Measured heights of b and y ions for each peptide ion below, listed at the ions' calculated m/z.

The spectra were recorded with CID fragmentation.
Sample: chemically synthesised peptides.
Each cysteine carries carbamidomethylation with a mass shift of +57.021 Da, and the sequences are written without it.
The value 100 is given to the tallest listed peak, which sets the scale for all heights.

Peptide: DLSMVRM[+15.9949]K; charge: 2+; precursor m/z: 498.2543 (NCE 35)
147.1128   1% y1
229.1183   13% b2
275.1625   1% y4^2+
294.1482   3% y2
316.1503   9% b3
340.6827   5% y5^2+
384.1988   73% y6^2+
440.7408   100% y7^2+
447.1908   1% b4
450.2493   14% y3
546.2592   2% b5
549.3177   20% y4
680.3582   18% y5
702.3604   5% b6
767.3903   45% y6
849.3958   4% b7

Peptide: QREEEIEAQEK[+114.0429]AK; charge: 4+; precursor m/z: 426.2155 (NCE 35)
197.1150   2% y4^3+
230.6475   2% y3^2+
239.8012   1% y5^3+
263.4802   5% y6^3+
272.1297   7% b4^2+
285.1670   2% b2
295.1689   5% y4^2+
306.4944   4% y7^3+
336.6510   35% b5^2+
344.1891   44% y8^3+
359.1981   13% y5^2+
387.2033   2% y9^3+
393.1931   100% b6^2+
394.7167   47% y6^2+
414.2096   5% b3
457.7143   22% b7^2+
459.2380   72% y7^2+
460.2878   15% y3
473.2317   2% y11^3+
493.2329   11% b8^2+
515.7800   70% y8^2+
519.2498   4% b12^3+
543.2521   27% b4
557.2622   3% b9^2+
580.3013   8% y9^2+
589.3304   29% y4
621.7835   2% b10^2+
672.2947   35% b5
717.3890   7% y5
785.3788   4% b6
788.4261   6% y6
917.4687   1% y7

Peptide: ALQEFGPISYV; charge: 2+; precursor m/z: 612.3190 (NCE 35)
281.1496   8% y2
313.1870   5% b3
368.1816   31% y3
442.2296   29% b4
481.2657   3% y4
578.3184   13% y5
589.2980   100% b5
635.3399   87% y6
646.3195   10% b6
782.4083   33% y7
856.4564   78% b8
911.4509   8% y8
943.4883   10% b9
1106.5516   8% b10

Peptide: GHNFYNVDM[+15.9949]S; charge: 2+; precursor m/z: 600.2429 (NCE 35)
195.0876   2% b2
253.0853   11% y2
309.1306   2% b3
310.1348   2% b5^2+
367.1562   1% b6^2+
368.1122   51% y3
416.6905   2% b7^2+
456.1990   19% b4
467.1806   18% y4
474.2039   20% b8^2+
547.7216   84% b9^2+
571.7322   5% y9^2+
581.2236   28% y5
619.2623   39% b5
733.3052   35% b6
744.2869   12% y6
832.3737   100% b7
891.3553   2% y7
947.4006   32% b8
1005.3982   2% y8
1094.4360   1% b9

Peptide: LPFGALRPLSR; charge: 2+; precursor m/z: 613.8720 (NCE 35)
175.1190   8% y1
211.1441   8% b2
262.1510   3% y2
314.6981   1% y5^2+
358.2125   4% b3
371.2401   8% y6^2+
375.2350   4% y3
378.2318   2% b7^2+
406.7587   6% y7^2+
415.2340   7% b4
426.7581   5% b8^2+
435.2694   13% y8^2+
472.2878   67% y4
483.3002   21% b9^2+
486.2711   23% b5
508.8036   25% y9^2+
526.8162   7% b10^2+
557.3300   100% y10^2+
599.3552   37% b6
628.3889   8% y5
741.4730   7% y6
755.4563   38% b7
812.5101   3% y7
852.5090   40% b8
869.5316   11% y8
965.5931   7% b9
1016.6000   4% y9
1052.6251   30% b10
1113.6527   2% y10

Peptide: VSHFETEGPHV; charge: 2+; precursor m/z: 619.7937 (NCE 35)
255.1452   3% y2
324.1666   8% b3
352.1979   1% y3
409.2194   11% y4
444.1983   2% b8^2+
458.2140   2% y8^2+
471.2350   8% b4
492.7247   3% b9^2+
526.7434   100% y9^2+
538.2620   9% y5
561.2542   40% b10^2+
570.2595   32% y10^2+
600.2776   9% b5
639.3097   9% y6
701.3253   4% b6
768.3522   18% y7
830.3679   11% b7
887.3893   3% b8
915.4207   30% y8
984.4421   1% b9
1052.4796   2% y9

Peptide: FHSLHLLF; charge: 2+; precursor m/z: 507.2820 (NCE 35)
166.0863   7% y1
279.1703   9% y2
285.1346   13% b2
311.6584   3% b5^2+
368.2005   37% b6^2+
372.1666   1% b3
392.2544   2% y3
424.7425   100% b7^2+
433.7478   11% y7^2+
485.2507   6% b4
529.3133   2% y4
622.3096   9% b5
642.3973   1% y5
729.4294   12% y6
735.3937   19% b6
848.4777   9% b7

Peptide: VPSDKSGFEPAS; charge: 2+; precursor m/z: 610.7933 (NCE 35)
197.1284   2% b2
274.1397   23% y3
399.1874   3% b4
403.1823   3% y4
474.2271   1% b9^2+
512.7327   1% y10^2+
522.7535   8% b10^2+
527.2824   4% b5
558.2720   45% b11^2+
561.2591   100% y11^2+
671.3359   1% b7
694.3043   3% y7
818.4043   8% b8
822.3992   4% y8
937.4261   3% y9
947.4469   55% b9
1024.4581   18% y10
1121.5110   4% y11

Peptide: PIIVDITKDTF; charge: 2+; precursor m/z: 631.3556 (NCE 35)
211.1441   47% b2
267.1339   10% y2
324.2282   55% b3
382.1609   3% y3
423.2966   28% b4
440.7787   2% b8^2+
498.2922   17% b9^2+
510.2558   27% y4
526.2871   10% y9^2+
538.3235   39% b5
548.8160   100% b10^2+
582.8292   1% y10^2+
611.3035   44% y5
651.4076   25% b6
724.3876   32% y6
752.4553   19% b7
839.4146   82% y7
880.5502   13% b8
938.4829   78% y8
995.5771   20% b9
1051.5670   89% y9
1096.6249   29% b10
1164.6511   4% y10

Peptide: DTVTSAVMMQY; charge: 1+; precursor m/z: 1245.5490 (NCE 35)
417.1980   1% b4
441.1802   2% y3
504.2300   2% b5
572.2207   7% y4
575.2672   10% b6
671.2891   9% y5
674.3356   47% b7
742.3262   6% y6
805.3760   70% b8
829.3583   7% y7
930.4059   11% y8
936.4165   100% b9
1029.4744   5% y9
1064.4751   70% b10

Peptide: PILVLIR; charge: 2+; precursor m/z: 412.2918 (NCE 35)
175.1190   4% y1
211.1441   39% b2
288.2030   8% y2
307.2234   21% y5^2+
324.2282   26% b3
423.2966   2% b4
500.3555   65% y4
536.3807   6% b5
613.4396   100% y5
649.4647   3% b6